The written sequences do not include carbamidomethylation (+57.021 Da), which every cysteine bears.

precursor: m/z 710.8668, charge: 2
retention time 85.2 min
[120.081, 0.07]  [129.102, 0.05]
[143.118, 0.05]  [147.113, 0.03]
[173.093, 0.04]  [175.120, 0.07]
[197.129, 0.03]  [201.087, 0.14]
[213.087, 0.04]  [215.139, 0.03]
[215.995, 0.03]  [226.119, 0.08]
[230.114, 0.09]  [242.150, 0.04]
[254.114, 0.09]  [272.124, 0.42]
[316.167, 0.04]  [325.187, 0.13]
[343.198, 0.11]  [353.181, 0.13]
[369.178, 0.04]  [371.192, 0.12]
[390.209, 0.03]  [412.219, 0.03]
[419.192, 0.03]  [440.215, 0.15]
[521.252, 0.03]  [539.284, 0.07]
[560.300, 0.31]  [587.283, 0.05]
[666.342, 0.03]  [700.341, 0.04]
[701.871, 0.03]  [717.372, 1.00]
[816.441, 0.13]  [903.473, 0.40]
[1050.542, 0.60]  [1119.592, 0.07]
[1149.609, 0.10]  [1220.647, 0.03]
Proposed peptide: EAAVFSVPVMTNR
P(correct): 99%
PTMs: none | Molecular formula: C62H101N17O19S | Precursor error: +0.7 ppm | Matched intensity: 73% | Bond coverage: 9 of 12 | From protein: Collagen alpha-1(XV) chain (Col15a1, O35206) | Position in protein: 148-160 | Protein's organism: Mus musculus | Neutral mass: 1419.719 Da | Residues whose order the peaks leave open: E1-A2, P8-V9, T11-N12
Marked peaks:
[120.081, 0.07] [immonium F]  [129.102, 0.05] [n/a]
[143.118, 0.05] [n/a]  [147.113, 0.03] [n/a]
[173.093, 0.04] [a2]  [175.120, 0.07] [y1]
[197.129, 0.03] [int(VP)]  [201.087, 0.14] [b2]
[213.087, 0.04] [n/a]  [215.139, 0.03] [n/a]
[215.995, 0.03] [n/a]  [226.119, 0.08] [n/a]
[230.114, 0.09] [n/a]  [242.150, 0.04] [int(AAV)]
[254.114, 0.09] [b3-H2O]  [272.124, 0.42] [b3]
[316.167, 0.04] [n/a]  [325.187, 0.13] [n/a]
[343.198, 0.11] [a4]  [353.181, 0.13] [b4-H2O]
[369.178, 0.04] [n/a]  [371.192, 0.12] [b4]
[390.209, 0.03] [y3]  [412.219, 0.03] [n/a]
[419.192, 0.03] [n/a]  [440.215, 0.15] [n/a]
[521.252, 0.03] [y4]  [539.284, 0.07] [n/a]
[560.300, 0.31] [n/a]  [587.283, 0.05] [b6-H2O]
[666.342, 0.03] [n/a]  [700.341, 0.04] [y6-NH3]
[701.871, 0.03] [n/a]  [717.372, 1.00] [y6]
[816.441, 0.13] [y7]  [903.473, 0.40] [y8]
[1050.542, 0.60] [y9]  [1119.592, 0.07] [n/a]
[1149.609, 0.10] [y10]  [1220.647, 0.03] [y11]

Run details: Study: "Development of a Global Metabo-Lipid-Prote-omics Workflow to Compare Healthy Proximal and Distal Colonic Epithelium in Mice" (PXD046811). Species sampled: Mus musculus. Sample details: genotype: wild type; health: healthy. The proteins had been digested by trypsin. These are HCD spectra acquired on Q Exactive HF-X.